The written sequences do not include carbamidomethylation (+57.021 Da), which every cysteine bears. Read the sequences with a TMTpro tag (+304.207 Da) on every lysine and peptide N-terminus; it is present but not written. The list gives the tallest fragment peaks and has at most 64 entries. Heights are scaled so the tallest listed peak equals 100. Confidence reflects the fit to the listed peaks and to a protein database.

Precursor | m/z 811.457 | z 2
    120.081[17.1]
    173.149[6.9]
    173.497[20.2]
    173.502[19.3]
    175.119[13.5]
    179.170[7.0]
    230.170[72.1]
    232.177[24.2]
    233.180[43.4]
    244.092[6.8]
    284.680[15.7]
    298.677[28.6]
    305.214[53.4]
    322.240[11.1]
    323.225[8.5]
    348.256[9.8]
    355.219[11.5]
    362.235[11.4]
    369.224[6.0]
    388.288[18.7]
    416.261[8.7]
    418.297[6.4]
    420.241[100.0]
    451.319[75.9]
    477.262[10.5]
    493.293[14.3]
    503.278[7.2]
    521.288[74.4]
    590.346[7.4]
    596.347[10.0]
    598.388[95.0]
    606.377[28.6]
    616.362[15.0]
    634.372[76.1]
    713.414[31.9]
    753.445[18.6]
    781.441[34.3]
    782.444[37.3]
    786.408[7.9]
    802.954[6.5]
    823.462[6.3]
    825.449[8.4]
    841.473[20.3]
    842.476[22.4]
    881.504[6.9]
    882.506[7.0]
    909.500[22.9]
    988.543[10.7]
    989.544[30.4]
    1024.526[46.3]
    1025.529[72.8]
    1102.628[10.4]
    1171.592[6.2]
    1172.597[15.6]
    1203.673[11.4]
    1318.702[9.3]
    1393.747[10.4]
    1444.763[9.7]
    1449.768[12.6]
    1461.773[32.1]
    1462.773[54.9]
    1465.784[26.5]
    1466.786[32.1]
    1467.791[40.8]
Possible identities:
#1 DTLFQDFK 99%
Modified residues: only the fixed ones
Elemental formula: C63[13C]14H118N12[15N]4O21
Cleavages seen: 7 of 7
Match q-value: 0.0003
Protein: Unconventional myosin-Id (Myo1d, Q63357)
Protein positions: 525-532
Protein's organism: Rattus norvegicus
Neutral mass: 1620.899 Da
Marked peaks: 420.241 (b1) | 598.388 (y2) | 634.372 (b3) | 451.319 (y1) | 521.288 (b2) | 305.214 (cleaved tag) | 1024.526 (b6) | 781.441 (b4) | 713.414 (y3) | 606.377 (a3) | 909.500 (b5) | 841.473 (y4) | 753.445 (a4) | 120.081 (immonium F) | 616.362 (b3-H2O) | 493.293 (a2) | 988.543 (y5) | 503.278 (b2-H2O) | 882.506 (a5 iso1) | 881.504 (a5) | 244.092 (int. QD) | 823.462 (y4-H2O) | 1171.592 (b7)

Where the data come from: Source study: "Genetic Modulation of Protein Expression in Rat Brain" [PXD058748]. The material is from Rattus norvegicus. Conditions of this sample: material: whole brain. Cleaved with trypsin. Setup: Orbitrap Fusion, HCD.